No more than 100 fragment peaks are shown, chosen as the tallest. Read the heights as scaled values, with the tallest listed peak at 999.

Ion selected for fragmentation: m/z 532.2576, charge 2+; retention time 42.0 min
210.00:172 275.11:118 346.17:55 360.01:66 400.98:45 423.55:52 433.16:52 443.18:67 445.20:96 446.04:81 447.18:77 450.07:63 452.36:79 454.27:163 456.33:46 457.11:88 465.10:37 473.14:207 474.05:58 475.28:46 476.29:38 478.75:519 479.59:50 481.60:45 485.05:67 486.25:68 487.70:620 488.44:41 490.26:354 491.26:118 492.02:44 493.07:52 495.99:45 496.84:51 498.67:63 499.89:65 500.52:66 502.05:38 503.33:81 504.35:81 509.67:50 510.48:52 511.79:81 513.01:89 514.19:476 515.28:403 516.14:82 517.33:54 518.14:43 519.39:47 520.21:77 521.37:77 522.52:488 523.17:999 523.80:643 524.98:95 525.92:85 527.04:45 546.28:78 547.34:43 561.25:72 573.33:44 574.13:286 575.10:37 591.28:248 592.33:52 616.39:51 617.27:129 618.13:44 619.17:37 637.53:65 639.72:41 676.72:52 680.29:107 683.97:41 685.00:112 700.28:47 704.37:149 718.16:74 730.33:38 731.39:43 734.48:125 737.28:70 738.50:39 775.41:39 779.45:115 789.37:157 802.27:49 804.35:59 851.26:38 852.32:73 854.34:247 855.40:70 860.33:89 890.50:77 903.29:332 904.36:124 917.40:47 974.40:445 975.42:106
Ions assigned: {"y3": 275.11, "y4": 346.17, "b3": 360.01, "y5": 445.20, "parent-H2O 2+": 523.17, "y6": 546.28, "y7": 617.27, "y7 iso1": 618.13, "b7-H2O": 700.28, "y8": 704.37, "b7": 718.16, "y9": 775.41, "b8": 789.37, "b9": 860.33, "y10": 890.50, "b10": 917.40}
Best candidate: [+42.0106]-MDASATVAAGK
Estimated probability: 0.99
Lower-ranked matches: n/a
Error: -0.9 ppm | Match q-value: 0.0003 | Precursor neutral mass: 1062.501 Da

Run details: Digestion: trypsin. Which fragmentation method? CID. Fragment masses are of low resolution, good to about 0.5 m/z.